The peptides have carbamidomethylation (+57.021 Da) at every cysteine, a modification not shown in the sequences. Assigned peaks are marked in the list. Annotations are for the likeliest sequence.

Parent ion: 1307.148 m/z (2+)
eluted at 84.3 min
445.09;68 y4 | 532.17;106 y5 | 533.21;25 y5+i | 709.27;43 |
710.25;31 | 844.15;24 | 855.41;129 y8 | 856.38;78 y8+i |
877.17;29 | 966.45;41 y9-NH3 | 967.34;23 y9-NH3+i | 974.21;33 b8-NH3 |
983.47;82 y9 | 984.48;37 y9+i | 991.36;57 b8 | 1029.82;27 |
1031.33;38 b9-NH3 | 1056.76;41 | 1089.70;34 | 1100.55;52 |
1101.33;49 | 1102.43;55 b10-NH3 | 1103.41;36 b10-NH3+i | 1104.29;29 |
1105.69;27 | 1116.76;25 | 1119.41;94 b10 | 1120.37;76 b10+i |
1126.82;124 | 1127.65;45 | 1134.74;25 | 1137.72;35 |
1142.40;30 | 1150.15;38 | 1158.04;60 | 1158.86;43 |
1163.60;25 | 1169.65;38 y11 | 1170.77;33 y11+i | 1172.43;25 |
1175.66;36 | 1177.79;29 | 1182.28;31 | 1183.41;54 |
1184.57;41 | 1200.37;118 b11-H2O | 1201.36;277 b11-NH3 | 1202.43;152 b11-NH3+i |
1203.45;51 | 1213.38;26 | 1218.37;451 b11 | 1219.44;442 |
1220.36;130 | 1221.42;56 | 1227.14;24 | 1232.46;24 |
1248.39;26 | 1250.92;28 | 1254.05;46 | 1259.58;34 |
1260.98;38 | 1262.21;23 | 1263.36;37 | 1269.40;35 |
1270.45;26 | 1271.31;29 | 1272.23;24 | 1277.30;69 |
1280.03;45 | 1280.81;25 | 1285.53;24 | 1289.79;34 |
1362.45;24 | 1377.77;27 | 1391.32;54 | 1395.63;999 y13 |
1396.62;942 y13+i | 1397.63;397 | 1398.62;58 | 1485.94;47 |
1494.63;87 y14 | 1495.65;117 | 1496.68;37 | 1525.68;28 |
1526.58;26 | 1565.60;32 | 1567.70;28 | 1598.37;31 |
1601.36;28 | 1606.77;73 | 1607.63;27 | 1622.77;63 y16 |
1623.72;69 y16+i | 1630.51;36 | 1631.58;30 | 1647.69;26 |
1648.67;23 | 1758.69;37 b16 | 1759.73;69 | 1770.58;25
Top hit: DAEWINDFGAVPESVQPLLSPNSK - fairly high
Modified residues: none
Chemical formula: C117H177N29O39
Share of listed intensity explained: 54%
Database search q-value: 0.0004
Residues the ladder does not order: D1-F8, G9-A10, P12-E13, S14-V15, P17-L19, P21-K24

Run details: Digestion of the proteins employed trypsin. Fragmentation type: CID. Fragment tolerance: 0.5 m/z.